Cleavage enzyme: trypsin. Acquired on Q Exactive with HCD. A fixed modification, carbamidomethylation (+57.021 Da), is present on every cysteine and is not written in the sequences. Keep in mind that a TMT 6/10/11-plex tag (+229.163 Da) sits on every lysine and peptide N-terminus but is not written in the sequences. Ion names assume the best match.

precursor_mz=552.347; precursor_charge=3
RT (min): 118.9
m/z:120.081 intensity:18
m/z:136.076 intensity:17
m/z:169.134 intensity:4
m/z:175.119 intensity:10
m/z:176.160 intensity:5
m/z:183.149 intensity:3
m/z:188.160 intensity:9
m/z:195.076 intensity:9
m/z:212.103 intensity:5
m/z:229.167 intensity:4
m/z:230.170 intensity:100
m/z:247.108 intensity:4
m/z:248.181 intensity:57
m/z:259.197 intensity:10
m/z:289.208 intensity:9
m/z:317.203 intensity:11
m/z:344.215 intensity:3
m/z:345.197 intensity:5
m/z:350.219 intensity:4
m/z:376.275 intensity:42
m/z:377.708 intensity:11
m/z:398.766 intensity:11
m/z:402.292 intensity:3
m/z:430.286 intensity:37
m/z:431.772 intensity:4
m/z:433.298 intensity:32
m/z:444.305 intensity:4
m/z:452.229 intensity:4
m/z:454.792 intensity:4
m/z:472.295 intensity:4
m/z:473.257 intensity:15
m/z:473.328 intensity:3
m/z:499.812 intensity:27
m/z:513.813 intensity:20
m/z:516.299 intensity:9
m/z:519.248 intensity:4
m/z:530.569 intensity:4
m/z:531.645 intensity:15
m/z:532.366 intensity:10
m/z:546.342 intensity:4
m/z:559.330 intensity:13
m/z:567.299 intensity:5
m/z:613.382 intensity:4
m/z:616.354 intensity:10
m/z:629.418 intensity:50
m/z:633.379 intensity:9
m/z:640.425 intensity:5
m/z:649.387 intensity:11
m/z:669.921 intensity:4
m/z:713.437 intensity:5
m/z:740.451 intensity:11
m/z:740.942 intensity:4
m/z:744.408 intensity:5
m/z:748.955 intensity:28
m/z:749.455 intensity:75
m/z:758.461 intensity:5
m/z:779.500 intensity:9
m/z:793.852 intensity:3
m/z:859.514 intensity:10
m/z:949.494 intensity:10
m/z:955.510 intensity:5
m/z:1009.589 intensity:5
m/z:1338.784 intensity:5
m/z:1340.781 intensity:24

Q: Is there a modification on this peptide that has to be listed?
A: No, none.

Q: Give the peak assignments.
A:
- 230.170: tag ion
- 289.208: a_1
- 317.203: b_1
- 376.275: y_1
- 398.766: b_5 2+
- 402.292: a_2
- 430.286: b_2
- 433.298: y_2
- 513.813: b_7 2+
- 532.366: y_3
- 546.342: precursor-H2O 3+
- 613.382: y_9 2+
- 629.418: y_4
- 640.425: b_4
- 669.921: y_10 2+
- 740.451: y_5-H2O
- 758.461: y_5
- 779.500: b_5-NH3
- 859.514: y_6
- 1009.589: b_7-NH3

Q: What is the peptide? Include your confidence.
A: SLPLRTEPVGK 99%

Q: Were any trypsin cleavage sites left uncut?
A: The peptide has 1, after R5.

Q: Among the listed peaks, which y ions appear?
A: y1, y2, y3, y4, y5, y6, y9 and y10.

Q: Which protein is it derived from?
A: Synaptotagmin-8 (SYT8, Q8NBV8), residues 320 to 330.

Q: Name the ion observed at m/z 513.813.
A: You are looking at b_7 2+ at m/z 513.813, which corresponds to the first 7 residues (SLPLRTE), charge 2+.